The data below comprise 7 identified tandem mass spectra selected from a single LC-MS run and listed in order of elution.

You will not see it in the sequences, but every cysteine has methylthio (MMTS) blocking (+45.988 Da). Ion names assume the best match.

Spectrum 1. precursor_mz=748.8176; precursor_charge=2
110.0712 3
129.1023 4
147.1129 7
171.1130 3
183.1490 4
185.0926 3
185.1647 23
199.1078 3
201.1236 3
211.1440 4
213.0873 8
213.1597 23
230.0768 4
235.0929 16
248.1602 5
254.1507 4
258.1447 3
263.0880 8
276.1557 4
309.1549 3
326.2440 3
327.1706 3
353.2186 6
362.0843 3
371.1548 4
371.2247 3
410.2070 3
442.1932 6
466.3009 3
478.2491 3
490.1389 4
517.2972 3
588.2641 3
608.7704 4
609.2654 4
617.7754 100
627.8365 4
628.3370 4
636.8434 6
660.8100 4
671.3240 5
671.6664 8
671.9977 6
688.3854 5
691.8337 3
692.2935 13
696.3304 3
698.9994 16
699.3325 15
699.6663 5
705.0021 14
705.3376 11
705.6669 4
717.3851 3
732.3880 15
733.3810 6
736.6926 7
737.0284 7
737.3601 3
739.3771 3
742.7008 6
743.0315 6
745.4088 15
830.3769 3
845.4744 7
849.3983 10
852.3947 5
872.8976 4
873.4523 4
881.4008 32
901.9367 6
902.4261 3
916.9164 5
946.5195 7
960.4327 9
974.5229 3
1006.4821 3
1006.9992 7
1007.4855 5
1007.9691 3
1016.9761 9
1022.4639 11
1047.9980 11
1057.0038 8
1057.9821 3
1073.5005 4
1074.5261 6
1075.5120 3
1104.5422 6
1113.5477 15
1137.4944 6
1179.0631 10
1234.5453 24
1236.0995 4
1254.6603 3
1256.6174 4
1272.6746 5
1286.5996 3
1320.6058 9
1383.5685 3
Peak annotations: 617.78 -> y11++, 1234.55 -> y11, 235.09 -> a2, 745.41 -> y7, 1022.46 -> y9, 263.09 -> b2, 147.11 -> y1, 1137.49 -> y10, 248.16 -> y2, 688.39 -> y6, 609.27 -> y11-NH3++, 608.77 -> y11-H2O++, 129.10 -> y1-H2O, 490.14 -> int(PDCQ), 362.08 -> int(CPD), 478.25 -> y4
Putative peptide: ICPDCQGPLTETK, confident, 99%
Elemental formula: C60H101N15O21S4; Precursor error: +1.8 ppm; From protein: Probable proline--tRNA ligase, mitochondrial (Pars2, Q5M7W7); Residues: 291-303; Order not fixed by the main ion series: I1-C2, C5-Q6, P8-L9, T10-E11

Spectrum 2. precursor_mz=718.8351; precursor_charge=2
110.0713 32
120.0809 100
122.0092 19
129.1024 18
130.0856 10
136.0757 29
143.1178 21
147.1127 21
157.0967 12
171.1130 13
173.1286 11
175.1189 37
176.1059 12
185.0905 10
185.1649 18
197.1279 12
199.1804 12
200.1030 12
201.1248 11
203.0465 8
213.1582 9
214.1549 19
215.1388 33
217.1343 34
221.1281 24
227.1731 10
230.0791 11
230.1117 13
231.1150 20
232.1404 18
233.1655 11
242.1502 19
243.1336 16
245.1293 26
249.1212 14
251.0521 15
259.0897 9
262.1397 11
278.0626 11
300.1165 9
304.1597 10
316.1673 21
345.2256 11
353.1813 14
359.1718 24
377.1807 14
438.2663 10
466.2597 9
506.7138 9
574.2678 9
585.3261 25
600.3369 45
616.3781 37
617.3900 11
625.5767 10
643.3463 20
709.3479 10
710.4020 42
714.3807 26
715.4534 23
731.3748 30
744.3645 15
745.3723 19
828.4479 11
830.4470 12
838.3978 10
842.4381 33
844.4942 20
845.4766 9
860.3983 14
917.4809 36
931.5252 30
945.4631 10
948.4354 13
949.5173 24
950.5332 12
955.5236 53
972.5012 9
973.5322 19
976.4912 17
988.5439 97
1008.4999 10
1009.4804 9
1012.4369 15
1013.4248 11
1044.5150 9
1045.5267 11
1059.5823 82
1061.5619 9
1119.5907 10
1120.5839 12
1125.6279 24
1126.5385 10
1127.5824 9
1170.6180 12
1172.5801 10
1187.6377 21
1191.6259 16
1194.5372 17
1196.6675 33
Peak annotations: 600.34 -> y6, 917.48 -> y9, 215.14 -> a2, 731.37 -> y7, 147.11 -> y1, 129.10 -> y1-H2O, 1194.54 -> y11, 243.13 -> b2, 830.45 -> y8, 1045.53 -> y10, 262.14 -> y2, 130.09 -> y1-NH3
Putative peptide: ELCQSVMPAGIDK, probable, 90%
Elemental formula: C59H101N15O20S3; Precursor error: +3.3 ppm; From protein: Nucleoporin 205 (Nup205, A0A8I5ZJ67); Residues: 1894-1906; Order not fixed by the main ion series: E1-L2, P8-I11
Likely also present: QLAGILQAPLEER (2+), giving 175.12 -> y1, 242.15 -> b2, 304.16 -> y2, 714.38 -> y6, 842.44 -> y7, 955.52 -> y8, 1125.63 -> y10, 1196.67 -> y11

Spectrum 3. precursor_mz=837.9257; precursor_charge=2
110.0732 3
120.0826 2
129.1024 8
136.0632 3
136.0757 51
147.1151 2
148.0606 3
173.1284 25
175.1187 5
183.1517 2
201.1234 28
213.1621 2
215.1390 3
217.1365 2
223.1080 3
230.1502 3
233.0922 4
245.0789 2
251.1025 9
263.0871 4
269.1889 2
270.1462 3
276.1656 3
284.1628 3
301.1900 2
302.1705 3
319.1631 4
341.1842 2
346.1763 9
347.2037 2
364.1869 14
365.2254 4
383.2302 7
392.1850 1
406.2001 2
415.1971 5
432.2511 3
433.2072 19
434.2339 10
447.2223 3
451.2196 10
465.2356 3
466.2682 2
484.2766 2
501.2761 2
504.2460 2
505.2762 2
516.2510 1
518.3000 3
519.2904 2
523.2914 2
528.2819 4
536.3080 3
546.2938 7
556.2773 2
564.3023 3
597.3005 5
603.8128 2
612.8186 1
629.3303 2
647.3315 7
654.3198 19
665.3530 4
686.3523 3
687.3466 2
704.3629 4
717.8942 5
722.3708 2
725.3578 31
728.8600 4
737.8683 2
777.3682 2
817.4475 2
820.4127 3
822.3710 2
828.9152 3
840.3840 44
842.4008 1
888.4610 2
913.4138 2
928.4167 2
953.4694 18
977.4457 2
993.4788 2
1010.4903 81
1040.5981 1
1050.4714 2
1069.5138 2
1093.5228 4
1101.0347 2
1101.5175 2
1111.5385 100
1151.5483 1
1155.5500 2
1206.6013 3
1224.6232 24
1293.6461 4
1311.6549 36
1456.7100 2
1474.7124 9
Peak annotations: 1111.54 -> y11, 1010.49 -> y10, 136.08 -> Imm-Y, 840.38 -> y8, 1311.65 -> y13, 725.36 -> y7, 201.12 -> b2, 173.13 -> a2, 1224.62 -> y12, 433.21 -> b4-H2O, 654.32 -> y6, 953.47 -> y9, 364.19 -> b3, 451.22 -> b4, 434.23 -> y4, 346.18 -> b3-H2O, 1474.71 -> y14, 251.10 -> int(YS), 546.29 -> b5-H2O, 175.12 -> y1, 597.30 -> y5, 1293.65 -> y13-H2O, 665.35 -> b6, 1093.52 -> y11-H2O, 233.09 -> int(YS-H2O), 728.86 -> y14-H2O++, 704.36 -> b7-H2O, 828.92 -> precursor-H2O++, 276.17 -> y2, 536.31 -> a5, 215.14 -> int(LT), 223.11 -> int(YS-CO), 465.24 -> int(YSLT), 1206.60 -> y12-H2O, 284.16 -> int(SLT-H2O), 302.17 -> int(SLT), 564.30 -> b5, 347.20 -> y3, 1456.71 -> y14-H2O, 722.37 -> b7, 556.28 -> y11++, 822.37 -> y8-H2O, 737.87 -> y14++, 603.81 -> y12-H2O++, 817.45 -> b8-H2O, 612.82 -> y12++
Putative peptide: SLYSLTGLDAGYSATR, confident, 99%
Elemental formula: C73H115N19O26; Precursor error: +6.4 ppm; From protein: Sulfate anion transporter 1 (Slc26a1, P45380); Residues: 561-576; Order not fixed by the main ion series: S1-L2

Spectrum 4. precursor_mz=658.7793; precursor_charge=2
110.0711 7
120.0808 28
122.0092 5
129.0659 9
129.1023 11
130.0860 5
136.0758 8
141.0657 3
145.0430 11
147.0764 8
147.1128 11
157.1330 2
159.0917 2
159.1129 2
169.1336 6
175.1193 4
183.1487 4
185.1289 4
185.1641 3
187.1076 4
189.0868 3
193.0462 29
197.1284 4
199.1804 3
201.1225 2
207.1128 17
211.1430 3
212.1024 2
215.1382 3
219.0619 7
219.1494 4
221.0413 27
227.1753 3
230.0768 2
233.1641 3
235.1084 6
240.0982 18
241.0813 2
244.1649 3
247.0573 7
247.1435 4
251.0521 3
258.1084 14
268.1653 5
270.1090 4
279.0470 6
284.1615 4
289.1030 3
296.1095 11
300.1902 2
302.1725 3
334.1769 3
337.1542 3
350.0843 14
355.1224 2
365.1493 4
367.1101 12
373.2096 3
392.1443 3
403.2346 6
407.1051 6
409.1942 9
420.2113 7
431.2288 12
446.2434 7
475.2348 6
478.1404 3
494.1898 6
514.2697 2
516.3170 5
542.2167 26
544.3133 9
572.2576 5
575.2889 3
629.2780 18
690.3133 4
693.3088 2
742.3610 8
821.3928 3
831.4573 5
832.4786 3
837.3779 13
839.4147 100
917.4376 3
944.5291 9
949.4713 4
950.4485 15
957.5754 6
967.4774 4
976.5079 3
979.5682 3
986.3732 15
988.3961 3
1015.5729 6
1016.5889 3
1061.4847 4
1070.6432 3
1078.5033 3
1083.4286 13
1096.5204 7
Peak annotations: 839.41 -> y7, 193.05 -> a2, 221.04 -> b2, 629.28 -> y5, 950.45 -> y8-NH3, 350.08 -> b3, 431.23 -> int(PLGY), 147.11 -> y1, 296.11 -> y2, 129.10 -> y1-H2O, 409.19 -> y3, 544.31 -> int(PLGYI), 136.08 -> Imm-Y, 742.36 -> y6, 1096.52 -> y9, 420.21 -> y7++, 407.11 -> int(CEQ), 130.09 -> y1-NH3, 572.26 -> y4, 268.17 -> int(PLG), 967.48 -> y8, 478.14 -> b4, 334.18 -> int(LGY), 1078.50 -> y9-H2O, 693.31 -> int(PLGYIC)
Putative peptide: ACEQPLGYICK, confident, 99%
Elemental formula: C55H89N13O16S4; Precursor error: +0.6 ppm; From protein: Macrophage mannose receptor 1 (Mrc1, D3ZD31); Residues: 484-494; Order not fixed by the main ion series: A1-C2

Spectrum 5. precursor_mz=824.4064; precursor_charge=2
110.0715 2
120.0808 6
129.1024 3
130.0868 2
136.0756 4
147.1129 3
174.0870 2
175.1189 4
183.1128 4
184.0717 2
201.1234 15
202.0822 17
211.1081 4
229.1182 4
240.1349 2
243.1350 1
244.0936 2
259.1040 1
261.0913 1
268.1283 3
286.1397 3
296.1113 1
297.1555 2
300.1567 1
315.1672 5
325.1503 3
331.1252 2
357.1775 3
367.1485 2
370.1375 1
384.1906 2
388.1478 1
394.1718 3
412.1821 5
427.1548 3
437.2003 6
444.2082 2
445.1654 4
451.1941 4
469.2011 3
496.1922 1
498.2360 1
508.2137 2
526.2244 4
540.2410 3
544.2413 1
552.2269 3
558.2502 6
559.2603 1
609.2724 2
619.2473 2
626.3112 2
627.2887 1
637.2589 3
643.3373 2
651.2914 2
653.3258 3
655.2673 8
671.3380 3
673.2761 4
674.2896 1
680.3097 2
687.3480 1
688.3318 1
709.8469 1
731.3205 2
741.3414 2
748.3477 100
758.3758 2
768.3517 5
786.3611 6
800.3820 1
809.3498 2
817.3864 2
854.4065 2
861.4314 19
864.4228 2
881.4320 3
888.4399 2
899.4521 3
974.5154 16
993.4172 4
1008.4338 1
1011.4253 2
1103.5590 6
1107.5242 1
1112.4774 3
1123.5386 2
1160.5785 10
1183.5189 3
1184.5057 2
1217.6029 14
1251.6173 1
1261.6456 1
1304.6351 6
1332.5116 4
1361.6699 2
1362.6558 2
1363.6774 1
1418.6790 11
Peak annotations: 748.35 -> y6, 861.43 -> y7, 202.08 -> int(GGS), 974.52 -> y8, 201.12 -> a2, 1217.60 -> y11, 1418.68 -> y14, 1160.58 -> y10, 655.27 -> b8-H2O, 1304.64 -> y12, 437.20 -> y3, 1103.56 -> y9, 786.36 -> b9, 768.35 -> b9-H2O, 412.18 -> b5-H2O, 211.11 -> b2-H2O, 229.12 -> b2, 526.22 -> b7-H2O, 175.12 -> y1, 673.28 -> b8, 325.15 -> b4-H2O, 268.13 -> b3-H2O, 357.18 -> int(GGEL), 552.23 -> y4, 469.20 -> b6-H2O, 899.45 -> b10, 881.43 -> b10-H2O, 286.14 -> b3, 731.32 -> y6-NH3, 331.13 -> int(SGGE), 244.09 -> int(GGE), 184.07 -> int(GGS-H2O), 651.29 -> y5, 243.14 -> int(EL), 300.16 -> int(GEL), 544.24 -> b7, 259.10 -> int(GGSG), 709.85 -> y14++
Putative peptide: EVGGSGGELIPVDCLR as its M+1 isotope, probable, 90%
Elemental formula: C68H115N19O24S2; Order not fixed by the main ion series: E1-V2, C14-L15

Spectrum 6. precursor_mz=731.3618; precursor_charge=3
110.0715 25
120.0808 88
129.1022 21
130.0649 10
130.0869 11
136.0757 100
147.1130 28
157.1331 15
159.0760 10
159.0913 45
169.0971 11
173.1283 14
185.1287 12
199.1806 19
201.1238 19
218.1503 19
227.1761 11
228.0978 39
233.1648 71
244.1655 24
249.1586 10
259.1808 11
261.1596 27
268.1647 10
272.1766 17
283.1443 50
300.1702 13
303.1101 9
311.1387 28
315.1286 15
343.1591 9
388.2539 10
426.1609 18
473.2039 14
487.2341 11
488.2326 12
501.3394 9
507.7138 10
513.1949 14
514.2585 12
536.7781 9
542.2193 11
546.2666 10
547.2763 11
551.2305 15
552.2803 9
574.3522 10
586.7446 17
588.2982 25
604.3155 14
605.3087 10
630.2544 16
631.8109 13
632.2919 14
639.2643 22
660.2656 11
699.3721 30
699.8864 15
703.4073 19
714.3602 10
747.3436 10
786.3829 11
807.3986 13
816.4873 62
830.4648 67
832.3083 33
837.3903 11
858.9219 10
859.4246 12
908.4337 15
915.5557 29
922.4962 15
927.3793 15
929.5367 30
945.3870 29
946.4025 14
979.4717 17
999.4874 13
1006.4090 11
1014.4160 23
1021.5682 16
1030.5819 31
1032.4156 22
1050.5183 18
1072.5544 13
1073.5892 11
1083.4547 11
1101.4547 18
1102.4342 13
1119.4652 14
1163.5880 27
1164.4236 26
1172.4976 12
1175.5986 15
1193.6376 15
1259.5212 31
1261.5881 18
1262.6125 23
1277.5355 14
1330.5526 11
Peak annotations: 816.49 -> y7, 228.10 -> b4-NH3++, 1259.52 -> b11-H2O, 915.56 -> y8, 147.11 -> y1, 1164.42 -> b10, 639.26 -> b11++, 129.10 -> y1-H2O, 703.41 -> y6, 630.25 -> b11-H2O++, 1277.54 -> b11, 786.38 -> b7, 130.09 -> y1-NH3, 574.35 -> y5
Putative peptide: GREENISCDNLVLEINSLK, probable, 90%
Elemental formula: C90H154N26O33S2; Precursor error: +1.0 ppm; From protein: Translation initiation factor eIF2B subunit epsilon (Eif2b5, Q64350); Residues: 559-577; Order not fixed by the main ion series: G1-S7, C8-N10, I15-L18

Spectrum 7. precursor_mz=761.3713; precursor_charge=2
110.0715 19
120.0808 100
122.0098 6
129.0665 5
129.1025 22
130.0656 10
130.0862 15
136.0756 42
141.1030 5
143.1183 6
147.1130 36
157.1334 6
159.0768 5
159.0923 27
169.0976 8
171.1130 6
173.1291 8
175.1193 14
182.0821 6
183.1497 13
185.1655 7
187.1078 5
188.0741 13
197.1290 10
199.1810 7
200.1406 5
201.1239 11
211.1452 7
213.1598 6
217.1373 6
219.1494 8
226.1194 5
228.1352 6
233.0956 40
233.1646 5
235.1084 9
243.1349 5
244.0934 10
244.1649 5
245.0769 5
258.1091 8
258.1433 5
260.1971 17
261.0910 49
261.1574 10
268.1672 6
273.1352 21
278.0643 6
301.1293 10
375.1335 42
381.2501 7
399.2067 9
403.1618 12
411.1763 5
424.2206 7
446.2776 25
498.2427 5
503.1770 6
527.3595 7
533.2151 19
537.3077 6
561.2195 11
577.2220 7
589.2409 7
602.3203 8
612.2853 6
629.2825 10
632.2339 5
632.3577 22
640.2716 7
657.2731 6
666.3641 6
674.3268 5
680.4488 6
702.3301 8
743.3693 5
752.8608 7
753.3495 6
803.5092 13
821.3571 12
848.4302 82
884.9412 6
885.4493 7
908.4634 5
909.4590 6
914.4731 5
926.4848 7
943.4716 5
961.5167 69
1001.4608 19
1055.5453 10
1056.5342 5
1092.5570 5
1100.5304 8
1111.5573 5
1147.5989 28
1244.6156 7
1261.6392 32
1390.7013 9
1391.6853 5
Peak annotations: 848.43 -> y6, 961.52 -> y7, 261.09 -> b2, 375.13 -> b3, 233.10 -> a2, 147.11 -> y1, 1261.64 -> y9, 1147.60 -> y8, 159.09 -> Imm-W, 446.28 -> y3, 632.36 -> y4, 129.10 -> y1-H2O, 273.14 -> int(NW-CO), 533.22 -> a4, 260.20 -> y2, 130.09 -> y1-NH3, 403.16 -> int(SEW), 201.12 -> int(LS), 561.22 -> b4, 301.13 -> int(NW), 244.09 -> int(EN), 173.13 -> int(LS-CO), 1244.62 -> y9-NH3, 589.24 -> int(SEWW), 657.27 -> b5-NH3
Putative peptide: MENWLSEWWLK, probable, 90%
Elemental formula: C73H100N16O18S; Precursor error: +10.4 ppm; From protein: Carnitine O-acetyltransferase (Crat, Q704S8); Residues: 94-104; Order not fixed by the main ion series: M1-E2, S6-E7

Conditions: Derived from Rattus norvegicus. Conditions of this sample: strain: BXH6 recombinant inbred; material: liver; genotype: Tuft1 nonsense mutant. For digestion, trypsin was used. Spectra from Orbitrap Exploris 480, fragmentation method HCD.